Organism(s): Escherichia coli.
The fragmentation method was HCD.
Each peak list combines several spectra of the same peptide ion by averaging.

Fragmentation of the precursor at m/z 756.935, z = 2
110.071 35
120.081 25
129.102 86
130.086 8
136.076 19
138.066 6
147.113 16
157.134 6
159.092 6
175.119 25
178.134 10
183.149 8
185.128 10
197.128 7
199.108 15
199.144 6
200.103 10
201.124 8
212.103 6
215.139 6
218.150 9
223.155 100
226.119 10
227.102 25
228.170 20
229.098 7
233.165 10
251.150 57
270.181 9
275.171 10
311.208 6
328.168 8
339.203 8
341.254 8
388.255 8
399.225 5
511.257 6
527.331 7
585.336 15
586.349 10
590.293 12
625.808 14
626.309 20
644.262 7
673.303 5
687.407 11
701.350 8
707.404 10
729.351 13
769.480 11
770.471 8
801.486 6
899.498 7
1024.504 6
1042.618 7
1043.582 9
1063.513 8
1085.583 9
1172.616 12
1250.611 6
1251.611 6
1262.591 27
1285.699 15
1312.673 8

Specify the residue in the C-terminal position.
Lysine, i.e. K.

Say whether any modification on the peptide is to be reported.
None to report.

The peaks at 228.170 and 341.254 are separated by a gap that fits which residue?
For a gap of 113.084, the match is leucine or isoleucine (L/I), with residue mass 113.084.

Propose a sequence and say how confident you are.
VKIEDQIGEILGAK, 0.99

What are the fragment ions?
147.113,y1
218.150,y2
275.171,y3
388.255,y4
687.407,y7
1043.582,y10
1172.616,y11
1285.699,y12
707.404,y13++
228.170,b2
341.254,b3
129.102,y1-H2O
130.086,y1-NH3
201.124,y2-NH3

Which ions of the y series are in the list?
y1, y2, y3, y4, y7, y10, y11, y12 and y13.

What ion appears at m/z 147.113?
The peak at m/z 147.113 is y1: the last residue (K), charge 1+.

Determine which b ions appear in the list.
b2 and b3.

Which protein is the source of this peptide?
Ethanolamine ammonia-lyase small subunit (eutC, P19636), residues 207 to 220.